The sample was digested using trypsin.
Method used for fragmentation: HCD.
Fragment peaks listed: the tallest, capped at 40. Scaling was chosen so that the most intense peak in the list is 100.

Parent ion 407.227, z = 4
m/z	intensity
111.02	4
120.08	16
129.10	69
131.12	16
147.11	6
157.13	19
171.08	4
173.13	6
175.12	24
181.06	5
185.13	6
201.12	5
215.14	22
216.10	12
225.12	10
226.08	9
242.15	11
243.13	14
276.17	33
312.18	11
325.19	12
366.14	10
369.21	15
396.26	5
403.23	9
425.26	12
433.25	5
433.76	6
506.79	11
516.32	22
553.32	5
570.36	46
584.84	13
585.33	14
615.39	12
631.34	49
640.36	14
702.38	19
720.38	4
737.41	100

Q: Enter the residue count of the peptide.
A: It contains 14 residues.

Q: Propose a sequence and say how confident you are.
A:
- LENTGVFKPSQLHR (almost certain)

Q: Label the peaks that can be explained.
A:
y6: 737.41
FK internal: 276.17
y1: 175.12
a2: 215.14
Imm-F: 120.08
y6²⁺: 369.21
y10²⁺ 13C: 585.33
y5: 640.36
b2: 243.13
y10²⁺: 584.84
NT internal: 216.10
y3: 425.26
y8²⁺: 506.79
QL internal: 242.15
y2: 312.18
b2-H2O: 225.12
y7²⁺ 13C: 433.76
y7²⁺: 433.25
y4: 553.32
y6-NH3: 720.38

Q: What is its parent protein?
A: Alpha-protein kinase 1 (ALPK1, Q96QP1), residues 996 to 1009.

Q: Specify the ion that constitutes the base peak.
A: m/z 737.41, ion y6, the last 6 residues (PSQLHR), charge 1+.

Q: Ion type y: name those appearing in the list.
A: y1, y2, y3, y4, y5, y6, y7, y8 and y10.

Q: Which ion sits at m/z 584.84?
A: The signal at m/z 584.84 corresponds to y10²⁺, namely the last 10 residues (GVFKPSQLHR), charge 2+.